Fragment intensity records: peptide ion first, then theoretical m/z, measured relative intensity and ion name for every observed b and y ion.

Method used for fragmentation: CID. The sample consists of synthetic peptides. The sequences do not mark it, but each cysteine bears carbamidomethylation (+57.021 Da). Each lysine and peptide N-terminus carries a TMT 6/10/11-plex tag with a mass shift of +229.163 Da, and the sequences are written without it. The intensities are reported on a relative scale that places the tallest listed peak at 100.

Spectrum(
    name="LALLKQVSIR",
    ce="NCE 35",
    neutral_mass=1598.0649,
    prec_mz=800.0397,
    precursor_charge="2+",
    Mz=np.array([288.203, 301.685, 343.254, 375.235, 414.291, 474.303, 480.314, 499.362, 527.375, 536.856, 563.392, 593.398, 602.362, 612.926, 628.916, 640.460, 656.442, 712.984, 959.620, 997.717, 1072.704, 1125.776, 1185.788, 1224.844, 1256.825, 1311.876, 1424.960]),
    abundance=np.array([5, 3, 64, 20, 58, 16, 5, 27, 59, 6, 56, 17, 36, 62, 38, 30, 86, 48, 59, 34, 72, 34, 52, 44, 100, 20, 33]),
    label=["y2", "y5^2+", "b1", "y3", "b2", "y4", "y6^2+", "b5^2+", "b3", "y7^2+", "b6^2+", "y8^2+", "y5", "b7^2+", "y9^2+", "b4", "b8^2+", "b9^2+", "y6", "b5", "y7", "b6", "y8", "b7", "y9", "b8", "b9"]
)

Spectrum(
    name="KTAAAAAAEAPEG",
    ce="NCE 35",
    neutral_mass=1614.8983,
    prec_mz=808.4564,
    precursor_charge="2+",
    Mz=np.array([302.135, 373.172, 486.816, 522.334, 557.853, 622.374, 644.289, 657.893, 706.419, 759.513, 770.940, 830.550, 901.587, 972.624, 1043.661, 1114.698, 1243.741, 1314.778]),
    abundance=np.array([10, 3, 7, 13, 14, 55, 1, 100, 3, 2, 14, 1, 2, 4, 4, 4, 7, 19]),
    label=["y3", "y4", "b6^2+", "b7^2+", "b8^2+", "b9^2+", "y7", "b10^2+", "b11^2+", "b3", "b12^2+", "b4", "b5", "b6", "b7", "b8", "b9", "b10"]
)

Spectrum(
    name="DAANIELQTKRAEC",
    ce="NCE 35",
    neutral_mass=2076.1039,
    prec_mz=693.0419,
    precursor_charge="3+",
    Mz=np.array([345.197, 416.234, 446.747, 487.271, 497.271, 535.229, 561.300, 601.314, 617.842, 682.364, 714.398, 738.906, 771.948, 795.927, 831.446, 843.441, 849.999, 866.964, 885.517, 892.487, 950.039, 956.525, 993.535, 1084.584, 1121.594, 1234.677, 1363.720]),
    abundance=np.array([17, 7, 1, 9, 5, 5, 6, 34, 100, 5, 21, 6, 11, 9, 20, 62, 5, 65, 4, 5, 6, 7, 5, 5, 2, 4, 2]),
    label=["b1", "b2", "y5^2+", "b3", "y6^2+", "y4", "y7^2+", "b4", "y8^2+", "y9^2+", "b5", "y10^2+", "b10^2+", "y11^2+", "y12^2+", "b6", "b11^2+", "y13^2+", "b12^2+", "y5", "b13^2+", "b7", "y6", "b8", "y7", "y8", "y9"]
)

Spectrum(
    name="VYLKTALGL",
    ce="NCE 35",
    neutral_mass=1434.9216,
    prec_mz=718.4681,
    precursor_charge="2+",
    Mz=np.array([329.239, 474.292, 481.826, 492.302, 532.349, 554.352, 567.868, 605.386, 624.410, 652.921, 831.550, 944.634, 962.644, 1107.698, 1134.729]),
    abundance=np.array([11, 1, 15, 8, 21, 13, 84, 7, 100, 51, 10, 7, 2, 20, 2]),
    label=["b1", "y5", "b4^2+", "b2", "b5^2+", "y8^2+", "b6^2+", "b3", "b7^2+", "b8^2+", "y6", "y7", "b4", "y8", "b6"]
)

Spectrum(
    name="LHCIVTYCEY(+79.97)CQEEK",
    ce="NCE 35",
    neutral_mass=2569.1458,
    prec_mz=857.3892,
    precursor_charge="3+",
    Mz=np.array([320.676, 343.254, 376.276, 377.218, 381.713, 426.752, 461.729, 477.276, 480.313, 505.318, 558.807, 634.361, 638.823, 640.344, 647.765, 703.344, 727.780, 753.428, 762.419, 809.312, 824.859, 904.874, 909.370, 922.450, 953.544, 968.903, 1033.425, 1045.927, 1097.946, 1114.457, 1116.607, 1165.480, 1276.638, 1294.522, 1405.681, 1454.553, 1648.710]),
    abundance=np.array([3, 4, 22, 8, 1, 3, 2, 4, 5, 15, 3, 23, 5, 6, 2, 14, 15, 19, 12, 25, 100, 7, 2, 14, 8, 19, 33, 2, 15, 1, 14, 11, 7, 5, 2, 2, 2]),
    label=["b3^2+", "b1", "y1", "b4^2+", "y4^2+", "b5^2+", "y5^2+", "b6^2+", "b2", "y2", "b7^2+", "y3", "b8^2+", "b3", "y7^2+", "b9^2+", "y8^2+", "b4", "y4", "y9^2+", "b10^2+", "b11^2+", "y11^2+", "y5", "b6", "b12^2+", "b13^2+", "y13^2+", "b14^2+", "y14^2+", "b7", "y6", "b8", "y7", "b9", "y8", "b10"]
)

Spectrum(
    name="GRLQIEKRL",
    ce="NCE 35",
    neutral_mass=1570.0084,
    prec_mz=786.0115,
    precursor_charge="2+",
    Mz=np.array([443.293, 556.377, 642.919, 645.461, 684.435, 720.464, 774.503, 797.519, 887.588, 926.562, 1015.646, 1128.730, 1283.820, 1284.831]),
    abundance=np.array([4, 1, 7, 45, 3, 100, 1, 2, 1, 45, 2, 7, 2, 1]),
    label=["b2", "b3", "y8^2+", "y3", "b4", "b8^2+", "y4", "b5", "y5", "b6", "y6", "y7", "b7", "y8"]
)